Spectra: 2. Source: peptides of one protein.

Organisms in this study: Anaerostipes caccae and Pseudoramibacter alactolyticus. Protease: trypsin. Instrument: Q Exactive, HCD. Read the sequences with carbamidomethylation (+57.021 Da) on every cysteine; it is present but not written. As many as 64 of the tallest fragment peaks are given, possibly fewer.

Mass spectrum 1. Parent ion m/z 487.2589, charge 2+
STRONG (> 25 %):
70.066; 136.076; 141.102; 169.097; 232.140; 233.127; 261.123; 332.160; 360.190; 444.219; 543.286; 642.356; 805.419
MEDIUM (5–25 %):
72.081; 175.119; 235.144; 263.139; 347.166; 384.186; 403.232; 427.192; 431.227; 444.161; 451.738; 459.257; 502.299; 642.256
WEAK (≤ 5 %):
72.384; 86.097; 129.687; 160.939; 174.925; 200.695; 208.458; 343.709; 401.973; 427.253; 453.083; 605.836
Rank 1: APYVVPN(+0.98)GR (high)
Peak annotations: 175.119 -> y1, 232.140 -> y2, 347.166 -> y3, 444.219 -> y4, 543.286 -> y5, 642.356 -> y6, 805.419 -> y7, 451.738 -> y8^2, 169.097 -> b2, 332.160 -> b3, 431.227 -> b4, 427.192 -> y4-17, 141.102 -> a2, 403.232 -> a4, 233.127 -> internal-PY-28, 235.144 -> internal-YV-28, 261.123 -> internal-PY, 263.139 -> internal-YV, 360.190 -> internal-PYV, 459.257 -> internal-PYVV, 70.066 -> Imm-P, 72.081 -> Imm-V, 136.076 -> Imm-Y

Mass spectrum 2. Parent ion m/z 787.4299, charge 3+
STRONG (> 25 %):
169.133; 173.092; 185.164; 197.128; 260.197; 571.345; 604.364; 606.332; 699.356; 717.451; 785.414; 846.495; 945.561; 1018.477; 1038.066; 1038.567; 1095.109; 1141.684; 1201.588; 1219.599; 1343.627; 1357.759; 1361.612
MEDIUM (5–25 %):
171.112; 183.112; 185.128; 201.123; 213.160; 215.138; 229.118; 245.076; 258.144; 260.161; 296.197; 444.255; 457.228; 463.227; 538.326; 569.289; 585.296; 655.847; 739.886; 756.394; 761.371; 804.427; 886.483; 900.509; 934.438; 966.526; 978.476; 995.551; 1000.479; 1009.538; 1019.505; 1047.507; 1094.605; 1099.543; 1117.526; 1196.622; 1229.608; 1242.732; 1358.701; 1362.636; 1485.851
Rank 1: TAIGSMGGSLKN(+0.98)TPVVELGSTVIK (high)
Peak annotations: 260.197 -> y2, 604.364 -> y6, 717.451 -> y7, 846.495 -> y8, 945.561 -> y9, 1141.684 -> y11, 571.345 -> y11^2, 1242.732 -> y12, 1357.759 -> y13, 1485.851 -> y14, 900.509 -> y18^2, 1009.538 -> y20^2, 1038.066 -> y21^2, 1094.605 -> y22^2, 173.092 -> b2, 1219.599 -> b13, 1201.588 -> b13-18, 699.356 -> b15-18^2, 169.133 -> internal-PV-28, 171.112 -> internal-IG, 183.112 -> internal-SL-18, 185.128 -> internal-AI, 185.164 -> internal-VI-28, 197.128 -> internal-PV, 201.123 -> internal-SL, 213.160 -> internal-VI, 229.118 -> internal-VE, 258.144 -> internal-IGS, 296.197 -> internal-PVV, 538.326 -> internal-PVVEL, 1038.567 -> y21^2 iso1, 1095.109 -> y22^2 iso1

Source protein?
Acetyl-CoA acetyltransferase (HMP0721_1667, E6MHW2, Pseudoramibacter alactolyticus).

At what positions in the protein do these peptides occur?
TAIGSMGGSLKNTPVVELGSTVIK (18-41), APYVVPNGR (127-135).

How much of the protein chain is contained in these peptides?
Of 399 residues, they cover 33 (8%).